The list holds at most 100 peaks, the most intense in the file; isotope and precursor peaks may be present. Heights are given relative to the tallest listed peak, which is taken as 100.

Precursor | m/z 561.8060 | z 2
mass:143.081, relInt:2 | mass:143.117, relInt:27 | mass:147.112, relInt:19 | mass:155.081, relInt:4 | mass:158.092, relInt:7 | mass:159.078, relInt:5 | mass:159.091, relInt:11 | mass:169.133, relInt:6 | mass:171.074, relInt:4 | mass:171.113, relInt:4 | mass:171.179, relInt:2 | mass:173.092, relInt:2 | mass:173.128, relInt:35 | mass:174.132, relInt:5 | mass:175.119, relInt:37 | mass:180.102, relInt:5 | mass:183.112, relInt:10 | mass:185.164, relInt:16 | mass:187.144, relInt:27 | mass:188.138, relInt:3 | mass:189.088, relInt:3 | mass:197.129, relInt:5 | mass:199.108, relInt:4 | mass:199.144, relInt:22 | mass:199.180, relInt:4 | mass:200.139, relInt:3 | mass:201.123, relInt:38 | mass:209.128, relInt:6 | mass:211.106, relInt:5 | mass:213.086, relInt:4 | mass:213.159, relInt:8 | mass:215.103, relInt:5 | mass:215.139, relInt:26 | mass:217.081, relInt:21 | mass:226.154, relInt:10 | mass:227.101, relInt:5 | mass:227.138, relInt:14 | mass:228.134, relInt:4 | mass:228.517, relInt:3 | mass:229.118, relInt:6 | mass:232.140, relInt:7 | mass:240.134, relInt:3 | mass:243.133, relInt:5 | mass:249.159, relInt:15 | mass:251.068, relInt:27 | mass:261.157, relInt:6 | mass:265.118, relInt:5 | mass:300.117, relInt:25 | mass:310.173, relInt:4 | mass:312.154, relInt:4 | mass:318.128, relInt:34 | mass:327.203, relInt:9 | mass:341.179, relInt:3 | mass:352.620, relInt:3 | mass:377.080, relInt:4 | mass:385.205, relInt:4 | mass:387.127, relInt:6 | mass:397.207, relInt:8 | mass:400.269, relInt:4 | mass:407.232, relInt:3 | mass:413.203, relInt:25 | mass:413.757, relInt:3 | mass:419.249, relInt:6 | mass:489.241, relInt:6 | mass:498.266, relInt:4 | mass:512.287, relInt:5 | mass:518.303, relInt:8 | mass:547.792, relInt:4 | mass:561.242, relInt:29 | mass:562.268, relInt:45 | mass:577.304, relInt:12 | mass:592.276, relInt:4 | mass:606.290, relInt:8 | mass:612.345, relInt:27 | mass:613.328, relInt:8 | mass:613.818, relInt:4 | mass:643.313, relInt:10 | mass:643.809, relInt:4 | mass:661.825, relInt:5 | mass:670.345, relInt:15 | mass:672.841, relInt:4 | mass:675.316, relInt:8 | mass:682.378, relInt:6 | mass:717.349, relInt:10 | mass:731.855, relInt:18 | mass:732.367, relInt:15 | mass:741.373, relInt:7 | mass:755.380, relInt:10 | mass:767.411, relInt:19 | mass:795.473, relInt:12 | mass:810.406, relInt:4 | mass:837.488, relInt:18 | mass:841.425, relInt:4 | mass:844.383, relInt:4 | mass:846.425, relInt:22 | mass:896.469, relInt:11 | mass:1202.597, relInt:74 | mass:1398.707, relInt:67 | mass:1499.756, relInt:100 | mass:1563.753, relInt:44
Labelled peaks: 147.112 [y1]; 199.144 [a2]; 209.128 [b2-H2O]; 227.138 [b2]; 310.173 [y2]; 385.205 [a4]; 397.207 [y3]; 413.203 [b4]; 896.469 [y8]
Best match: (+26.02)-LSEGVTISYK (prob. 40%)
Neutral mass: 1121.597 Da

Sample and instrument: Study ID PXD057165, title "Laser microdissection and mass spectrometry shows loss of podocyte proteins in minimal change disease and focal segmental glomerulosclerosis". Organism(s): Homo sapiens. Sample details: material: kidney glomeruli (laser-microdissected, FFPE biopsy); clinical group: membranous nephropathy. The digesting enzyme was trypsin. Run on Q Exactive.